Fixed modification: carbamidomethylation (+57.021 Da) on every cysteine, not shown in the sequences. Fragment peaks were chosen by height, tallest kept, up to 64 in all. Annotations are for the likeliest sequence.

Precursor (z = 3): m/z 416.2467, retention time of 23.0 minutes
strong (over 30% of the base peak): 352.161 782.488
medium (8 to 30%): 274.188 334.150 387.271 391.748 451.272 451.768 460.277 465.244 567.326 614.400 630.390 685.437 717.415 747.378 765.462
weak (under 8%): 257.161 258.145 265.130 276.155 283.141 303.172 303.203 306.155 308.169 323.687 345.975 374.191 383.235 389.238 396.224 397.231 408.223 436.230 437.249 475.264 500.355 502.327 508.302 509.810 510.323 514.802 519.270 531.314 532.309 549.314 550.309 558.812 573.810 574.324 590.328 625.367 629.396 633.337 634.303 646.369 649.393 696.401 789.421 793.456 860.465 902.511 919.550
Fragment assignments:
m/z 274.19: y2 +VR
m/z 387.27: y3 +I
m/z 500.36: y4 +L
m/z 614.40: y5 +N
m/z 685.44: y6 +A
m/z 782.49: y7 +P
m/z 391.75: y7^2+
m/z 919.55: y8 +H
m/z 460.28: y8^2+
m/z 509.81: y9^2+ +V
m/z 567.33: y10^2+ +D
m/z 465.24: b4
m/z 633.34: b6 +PA
m/z 747.38: b7 +N
m/z 374.19: b7^2+
m/z 860.47: b8 +L
m/z 257.16: y2-NH3
m/z 765.46: y7-NH3
m/z 383.24: y7-NH3^2+
m/z 902.51: y8-NH3
m/z 451.77: y8-NH3^2+
m/z 558.81: y10-NH3^2+
m/z 308.17: b6-H2O^2+
m/z 437.25: a4
m/z 283.14: int. PAN
m/z 306.16: int. HPA
m/z 352.16: int. DVH
m/z 396.22: int. PANL
Match: LDVHPANLIVR
Estimated confidence: firm, 99%
Elemental formula: C56H95N17O15; Calculated mass: 1245.7194 Da; Explained intensity: 70%; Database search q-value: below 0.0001; Species: Myxococcus xanthus; Measured neutral mass: 1245.718 Da; Residues the ladder does not order: V10-R11

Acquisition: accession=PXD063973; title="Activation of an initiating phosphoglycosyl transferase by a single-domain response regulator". Source species: Myxococcus xanthus DK 1622. Recorded for this sample: strain: DK1622 background; material: cells. The digestion used trypsin. MS instrument: Orbitrap Exploris 480 | fragmentation: HCD.